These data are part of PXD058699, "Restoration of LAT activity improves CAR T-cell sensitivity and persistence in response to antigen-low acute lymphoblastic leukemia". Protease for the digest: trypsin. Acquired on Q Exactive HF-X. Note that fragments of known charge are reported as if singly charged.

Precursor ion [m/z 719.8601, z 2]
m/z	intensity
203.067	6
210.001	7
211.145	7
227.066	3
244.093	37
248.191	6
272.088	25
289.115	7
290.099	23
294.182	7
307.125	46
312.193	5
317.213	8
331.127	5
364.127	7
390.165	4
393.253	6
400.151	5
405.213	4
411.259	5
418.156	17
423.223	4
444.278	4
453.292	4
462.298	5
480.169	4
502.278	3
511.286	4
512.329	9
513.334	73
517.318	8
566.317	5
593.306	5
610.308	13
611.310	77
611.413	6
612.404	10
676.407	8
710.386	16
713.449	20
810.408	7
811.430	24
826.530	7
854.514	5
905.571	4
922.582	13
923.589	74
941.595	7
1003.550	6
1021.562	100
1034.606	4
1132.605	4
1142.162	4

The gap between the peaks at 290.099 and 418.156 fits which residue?
The gap equals 128.057 and corresponds to glutamine (Q), which has a residue mass of 128.059.

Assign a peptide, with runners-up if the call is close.
  SSDQPLTVPVS[+79.9663]PK[+4.0251] (secure)

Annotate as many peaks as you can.
y9 (1021.562) | y5 (611.310) | y9-H3PO4 (923.589) | y5-H3PO4 (513.334) | internal DQ (244.093) | b3-H2O (272.088) | y7 (811.430) | b3 (290.099) | y7-H3PO4 (713.449) | b4 (418.156) | y6 (710.386) | y6-H3PO4 (612.404) | y3-H3PO4 (317.213) | internal PL (211.145) | internal PLT-H2O (294.182) | internal PVS[+79.9663] (364.127) | y8-H3PO4 (826.530) | b8-H2O (810.408) | y2 (248.191) | internal SD (203.067) | y9-H2O (1003.550) | internal SDQ (331.127) | b4-H2O (400.151) | y9-H3PO4++ (462.298) | y5-H2O (593.306) | internal PLT (312.193) | y10-H2O++ (566.317) | internal PLTV (411.259) | y9++ (511.286) | a4 (390.165) | y10-NH3 (1132.605) | y9-H2O++ (502.278)